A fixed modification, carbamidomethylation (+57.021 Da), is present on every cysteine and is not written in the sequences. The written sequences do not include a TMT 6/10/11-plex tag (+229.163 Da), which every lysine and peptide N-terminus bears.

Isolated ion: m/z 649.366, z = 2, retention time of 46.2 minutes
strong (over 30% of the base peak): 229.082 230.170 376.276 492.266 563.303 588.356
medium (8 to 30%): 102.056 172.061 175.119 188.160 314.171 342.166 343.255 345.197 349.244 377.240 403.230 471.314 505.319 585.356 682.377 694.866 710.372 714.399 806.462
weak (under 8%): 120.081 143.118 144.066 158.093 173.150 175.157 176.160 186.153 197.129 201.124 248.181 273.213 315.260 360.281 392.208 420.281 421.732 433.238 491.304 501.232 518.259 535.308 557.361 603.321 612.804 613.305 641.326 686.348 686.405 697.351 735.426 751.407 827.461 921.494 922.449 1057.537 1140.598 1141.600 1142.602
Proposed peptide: FDAFPDK
Confidence: almost certain
Modified residues: only the fixed ones
Molecular formula: C56[13C]8H94N10[15N]2O16
Calculated mass: 1296.7120 Da
Explained intensity: 52%
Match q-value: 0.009
Measured neutral mass: 1296.717 Da
Specificity: one end was not made by the enzyme
Fragment ions: y1 376.276 | y2 491.304 | y3 588.356 | y4 735.426 | y5 806.462 | y6 921.494 | b1 377.240 | b2 492.266 | b3 563.303 | b4 710.372 | b6 922.449 | a1 349.244 | a3 535.308 | a4 682.377 | F immonium 120.081 | whole tag 230.170

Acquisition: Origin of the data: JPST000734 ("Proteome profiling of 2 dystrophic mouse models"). The sample is from Mus musculus. Experimental condition: strain: C57BL/6 background; material: tibialis anterior muscle; health: mixed: healthy and Duchenne muscular dystrophy models; time: 80 weeks of age; multiplexed genotypes: wild type, mdx, mdx52 (3 mice each); fraction: IEF fraction 29. The digest was prepared with trypsin. Instrument: Q Exactive, HCD.